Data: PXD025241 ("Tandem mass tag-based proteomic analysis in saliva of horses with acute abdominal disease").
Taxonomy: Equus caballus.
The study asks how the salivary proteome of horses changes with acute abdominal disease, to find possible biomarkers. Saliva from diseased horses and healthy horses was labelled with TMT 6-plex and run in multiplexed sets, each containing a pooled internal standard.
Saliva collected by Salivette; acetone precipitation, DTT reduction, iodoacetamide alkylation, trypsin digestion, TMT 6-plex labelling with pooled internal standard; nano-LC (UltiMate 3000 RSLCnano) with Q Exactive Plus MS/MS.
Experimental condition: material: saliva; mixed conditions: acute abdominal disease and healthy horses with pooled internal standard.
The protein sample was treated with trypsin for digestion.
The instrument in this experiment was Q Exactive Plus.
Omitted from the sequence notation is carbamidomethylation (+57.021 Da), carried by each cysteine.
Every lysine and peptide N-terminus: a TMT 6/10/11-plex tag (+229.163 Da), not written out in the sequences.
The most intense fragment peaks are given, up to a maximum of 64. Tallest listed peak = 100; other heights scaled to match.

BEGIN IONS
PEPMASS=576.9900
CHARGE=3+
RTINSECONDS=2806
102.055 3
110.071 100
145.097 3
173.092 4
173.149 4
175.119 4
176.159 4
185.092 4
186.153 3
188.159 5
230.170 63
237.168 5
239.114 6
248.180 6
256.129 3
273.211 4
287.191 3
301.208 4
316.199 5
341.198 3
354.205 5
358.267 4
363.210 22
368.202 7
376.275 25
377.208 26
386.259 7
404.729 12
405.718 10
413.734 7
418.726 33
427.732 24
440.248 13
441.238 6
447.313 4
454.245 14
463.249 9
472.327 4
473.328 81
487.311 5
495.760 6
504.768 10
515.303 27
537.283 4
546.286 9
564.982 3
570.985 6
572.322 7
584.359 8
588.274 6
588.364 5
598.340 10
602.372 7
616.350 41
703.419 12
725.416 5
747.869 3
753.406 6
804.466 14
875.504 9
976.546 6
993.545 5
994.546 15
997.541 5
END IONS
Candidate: GVETHTATTEPK (confidence 99%)
PTMs: only the fixed ones; Share of listed intensity explained: 75%; Bond coverage: 11 of 11; Cleavage: one end was not made by the enzyme; Order not fixed by the main ion series: none
Peaks accounted for: 376.275 -> y1, 473.328 -> y2, 237.168 -> y2++, 602.372 -> y3, 703.419 -> y4, 804.466 -> y5, 875.504 -> y6, 976.546 -> y7, 287.191 -> b1, 386.259 -> b2, 515.303 -> b3, 616.350 -> b4, 753.406 -> b5, 377.208 -> b5++, 427.732 -> b6++, 463.249 -> b7++, 584.359 -> y3-H2O, 598.340 -> b4-H2O, 368.202 -> b5-H2O++, 418.726 -> b6-H2O++, 454.245 -> b7-H2O++, 504.768 -> b8-H2O++, 358.267 -> a2, 487.311 -> a3, 725.416 -> a5, 570.985 -> parent-H2O+++, 145.097 -> internal-TA-CO, 173.092 -> internal-TA, 239.114 -> internal-TH, 102.055 -> Imm-E, 110.071 -> Imm-H, 230.170 -> tag ion